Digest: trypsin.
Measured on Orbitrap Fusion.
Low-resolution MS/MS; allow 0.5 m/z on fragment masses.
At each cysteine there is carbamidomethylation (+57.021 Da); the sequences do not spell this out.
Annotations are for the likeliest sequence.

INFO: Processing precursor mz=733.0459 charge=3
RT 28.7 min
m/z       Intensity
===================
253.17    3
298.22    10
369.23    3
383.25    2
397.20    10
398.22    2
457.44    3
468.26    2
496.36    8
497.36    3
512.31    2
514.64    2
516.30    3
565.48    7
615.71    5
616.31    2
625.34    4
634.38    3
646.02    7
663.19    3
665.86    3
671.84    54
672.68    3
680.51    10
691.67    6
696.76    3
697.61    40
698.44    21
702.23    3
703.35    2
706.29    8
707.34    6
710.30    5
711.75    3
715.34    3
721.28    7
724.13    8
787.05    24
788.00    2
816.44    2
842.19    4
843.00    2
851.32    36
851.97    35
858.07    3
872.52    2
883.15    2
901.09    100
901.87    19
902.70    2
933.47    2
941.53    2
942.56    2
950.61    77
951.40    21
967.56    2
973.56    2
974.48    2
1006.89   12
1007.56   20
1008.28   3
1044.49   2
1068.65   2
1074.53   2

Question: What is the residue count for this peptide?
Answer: Residues: 20.

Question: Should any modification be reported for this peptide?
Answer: Yes, report oxidation on M15.

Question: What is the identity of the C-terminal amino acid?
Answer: The residue is lysine (K).

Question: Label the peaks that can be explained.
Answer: y5 516.30 | y10^2+ 565.48 | y11^2+ 615.71 | y14^2+ 787.05 | y15^2+ 851.32 | y16^2+ 901.09 | y17^2+ 950.61 | y18^2+ 1006.89 | y18^3+ 671.84 | b3 298.22 | b4 397.20 | b5 496.36 | b6 625.34 | b9 967.56 | b10 1068.65 | b17^2+ 933.47 | b4 iso1 398.22 | b5 iso1 497.36

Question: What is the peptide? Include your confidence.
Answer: ALIVVEDNITTDHIM[Oxidation]PSNAK, 99%

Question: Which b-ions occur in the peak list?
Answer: b3, b4, b5, b6, b9, b10 and b17.

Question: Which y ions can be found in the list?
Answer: y5, y10, y11, y14, y15, y16, y17 and y18.

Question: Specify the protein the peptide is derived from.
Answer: Aconitate hydratase (PTZ04_21060, A0ABT5UUX0), residues 469 to 488; number of other genes with the same peptide: 2.

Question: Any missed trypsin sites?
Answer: No, none.